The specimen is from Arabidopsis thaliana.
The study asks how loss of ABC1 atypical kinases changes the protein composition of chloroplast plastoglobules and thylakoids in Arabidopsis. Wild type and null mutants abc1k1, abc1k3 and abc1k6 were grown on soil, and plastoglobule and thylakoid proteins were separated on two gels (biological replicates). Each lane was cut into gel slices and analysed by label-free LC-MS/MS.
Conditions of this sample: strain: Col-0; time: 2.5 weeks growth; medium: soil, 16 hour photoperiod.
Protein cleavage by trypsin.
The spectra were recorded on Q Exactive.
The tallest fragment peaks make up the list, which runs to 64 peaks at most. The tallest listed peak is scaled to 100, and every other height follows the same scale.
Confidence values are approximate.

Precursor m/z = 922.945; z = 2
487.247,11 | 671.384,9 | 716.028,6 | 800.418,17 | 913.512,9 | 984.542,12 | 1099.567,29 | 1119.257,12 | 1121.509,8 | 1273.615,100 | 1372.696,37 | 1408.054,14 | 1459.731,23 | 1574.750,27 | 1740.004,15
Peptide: AAQDSVC(+71.04)DAIEAIEGGPK, 0.90
Modifications: propionamide on C7 | Calculated mass: 1843.8622 Da | Explained intensity: 83% | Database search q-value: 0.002 | Neutral mass: 1843.875 Da | Order not fixed by the main ion series: A1-Q3, A12-I13, E14-K18
Peak labels:
487.247  y5
671.384  y7
800.418  y8
913.512  y9
984.542  y10
1099.567  y11
1273.615  y12
1372.696  y13
1459.731  y14
1574.750  y15